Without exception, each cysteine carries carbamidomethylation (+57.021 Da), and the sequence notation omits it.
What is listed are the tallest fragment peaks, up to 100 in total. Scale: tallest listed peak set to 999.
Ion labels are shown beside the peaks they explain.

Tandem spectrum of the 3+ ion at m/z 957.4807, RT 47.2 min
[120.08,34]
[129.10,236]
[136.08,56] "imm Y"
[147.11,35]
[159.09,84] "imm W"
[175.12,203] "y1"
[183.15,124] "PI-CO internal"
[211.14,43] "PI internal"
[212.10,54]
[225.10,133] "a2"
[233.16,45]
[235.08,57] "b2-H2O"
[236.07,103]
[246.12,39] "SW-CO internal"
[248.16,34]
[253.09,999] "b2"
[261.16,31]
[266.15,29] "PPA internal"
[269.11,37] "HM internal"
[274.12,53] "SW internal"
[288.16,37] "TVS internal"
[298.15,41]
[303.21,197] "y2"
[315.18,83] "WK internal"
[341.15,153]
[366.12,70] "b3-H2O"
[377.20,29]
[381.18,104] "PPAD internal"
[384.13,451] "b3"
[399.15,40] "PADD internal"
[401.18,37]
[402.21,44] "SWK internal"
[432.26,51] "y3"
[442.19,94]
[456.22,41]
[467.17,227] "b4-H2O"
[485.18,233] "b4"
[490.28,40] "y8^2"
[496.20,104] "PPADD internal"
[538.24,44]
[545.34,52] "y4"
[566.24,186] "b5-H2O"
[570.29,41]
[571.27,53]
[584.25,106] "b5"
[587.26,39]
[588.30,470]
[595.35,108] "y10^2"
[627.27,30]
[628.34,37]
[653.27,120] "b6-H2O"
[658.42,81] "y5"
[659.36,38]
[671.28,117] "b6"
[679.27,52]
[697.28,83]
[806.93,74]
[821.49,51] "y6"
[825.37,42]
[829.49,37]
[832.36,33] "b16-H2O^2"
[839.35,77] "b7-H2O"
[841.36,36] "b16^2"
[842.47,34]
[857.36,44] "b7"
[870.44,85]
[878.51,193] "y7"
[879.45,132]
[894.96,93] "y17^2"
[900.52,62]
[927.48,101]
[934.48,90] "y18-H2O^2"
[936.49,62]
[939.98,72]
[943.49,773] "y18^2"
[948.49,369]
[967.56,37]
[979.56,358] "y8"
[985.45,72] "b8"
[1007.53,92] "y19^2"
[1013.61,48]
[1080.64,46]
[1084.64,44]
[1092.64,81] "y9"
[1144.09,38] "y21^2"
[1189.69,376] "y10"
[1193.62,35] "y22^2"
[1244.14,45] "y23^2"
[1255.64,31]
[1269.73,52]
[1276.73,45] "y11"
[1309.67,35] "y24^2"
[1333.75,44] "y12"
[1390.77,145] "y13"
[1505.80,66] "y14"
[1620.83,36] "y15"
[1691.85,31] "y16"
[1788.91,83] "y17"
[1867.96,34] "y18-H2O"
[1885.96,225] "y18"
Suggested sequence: DHMTVSWKPPADDGGSPITGYLLEKR, probability 0.99
Formula: C127H196N34O40S | Theoretical neutral mass: 2869.4069 Da | Error: +4.7 ppm | Matched intensity: 70% | Protein match: Titin (TTN, Q8WZ42) | Position in protein: 20429-20454 | Neutral mass: 2869.420 Da | Order not shown by the fragments: D1-H2

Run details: This sample is of Homo sapiens origin. Sample conditions: clinical group: histologically normal; time: fetal; material: heart; extract: basic reversed-phase peptide fractionation; method: basic reversed-phase fractionation, LTQ Orbitrap Elite; fraction: 14. Proteins were subjected to digestion with trypsin. Dissociation method: HCD.